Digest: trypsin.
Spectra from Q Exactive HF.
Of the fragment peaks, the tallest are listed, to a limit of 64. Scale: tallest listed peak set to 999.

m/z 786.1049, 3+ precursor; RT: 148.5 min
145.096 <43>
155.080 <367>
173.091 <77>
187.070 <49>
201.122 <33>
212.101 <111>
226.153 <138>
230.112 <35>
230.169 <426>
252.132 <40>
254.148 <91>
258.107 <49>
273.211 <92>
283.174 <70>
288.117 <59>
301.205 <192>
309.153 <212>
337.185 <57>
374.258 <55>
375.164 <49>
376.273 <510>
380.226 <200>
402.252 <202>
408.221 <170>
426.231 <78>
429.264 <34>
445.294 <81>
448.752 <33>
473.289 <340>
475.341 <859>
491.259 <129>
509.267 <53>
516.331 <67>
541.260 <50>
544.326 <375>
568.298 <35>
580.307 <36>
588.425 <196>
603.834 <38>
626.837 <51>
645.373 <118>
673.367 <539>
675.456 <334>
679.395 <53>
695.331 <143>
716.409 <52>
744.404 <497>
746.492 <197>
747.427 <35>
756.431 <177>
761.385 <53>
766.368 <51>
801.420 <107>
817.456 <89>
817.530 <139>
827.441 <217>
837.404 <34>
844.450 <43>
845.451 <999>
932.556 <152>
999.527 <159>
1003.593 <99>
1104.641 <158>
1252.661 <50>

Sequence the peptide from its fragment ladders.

The precursor ion (m/z 786.1049, charge 3+) has a neutral mass of 2355.293 Da.

y series, C-terminal residue first, counted from water plus a proton (19.018):
y1 376.273: +357.255 = K(+229.16)
y2 475.341: +99.068 = V
y3 588.425: +113.084 = L/I
y4 675.456: +87.031 = S
y5 746.492: +71.036 = A
y6 817.530: +71.038 = A
y7 932.556: +115.026 = D
y8 1003.593: +71.037 = A
y9 1104.641: +101.048 = T
End of the y ladder to MH+: 1251.66 = a stretch that the mass alone does not identify

Starting from a proton (1.007), the b series reads from the N-terminus:
b1 301.205: +300.198 = A with the terminal +229.16
b2 402.252: +101.047 = T
b3 473.289: +71.037 = A
b4 544.326: +71.037 = A
b5 673.367: +129.041 = E
b6 744.404: +71.037 = A
b7 845.451: +101.047 = T
b9 999.527: +154.076 = a gap that fits G + P (order open)
b ion 1252.661: +253.134 = a gap that fits P + R (order open)

These singly charged ions give only part of the sequence: [+229.1629]-ATAAEAT(154.076 Da)(253.134 Da)TADAASLVK[+229.1629]. L stands for leucine or isoleucine, which have the same mass.

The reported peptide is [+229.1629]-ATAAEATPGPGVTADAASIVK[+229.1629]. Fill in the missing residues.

PG accounts for the 154.076 gap (calc. 154.074).
PGV accounts for the 253.134 gap (calc. 253.143).
Total: 2355.305 Da calculated, 2355.293 Da from the precursor.

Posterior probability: 0.99
Identified fragments: 376.273 [y1], 475.341 [y2], 588.425 [y3], 675.456 [y4], 746.492 [y5], 817.530 [y6], 932.556 [y7], 1003.593 [y8], 1104.641 [y9], 679.395 [y12²⁺], 756.431 [y14²⁺], 301.205 [b1], 402.252 [b2], 473.289 [b3], 544.326 [b4], 673.367 [b5], 744.404 [b6], 845.451 [b7], 999.527 [b9], 1252.661 [b12], 747.427 [y14-H2O²⁺], 827.441 [b7-H2O], 273.211 [a1], 374.258 [a2], 445.294 [a3], 516.331 [a4], 645.373 [a5], 716.409 [a6], 817.456 [a7], 145.096 [internal-TA-CO], 155.080 [internal-PG], 173.091 [internal-TA], 187.070 [internal-AD], 201.122 [internal-VT], 212.101 [internal-GPG], 230.112 [internal-AAS], 252.132 [internal-PGP], 254.148 [internal-PGV], 258.107 [internal-ADA], 288.117 [internal-TAD], 309.153 [internal-PGPG], 408.221 [internal-PGPGV], 426.231 [internal-PGVTA], 509.267 [internal-PGPGVT], 541.260 [internal-PGVTAD], 230.169 [whole tag]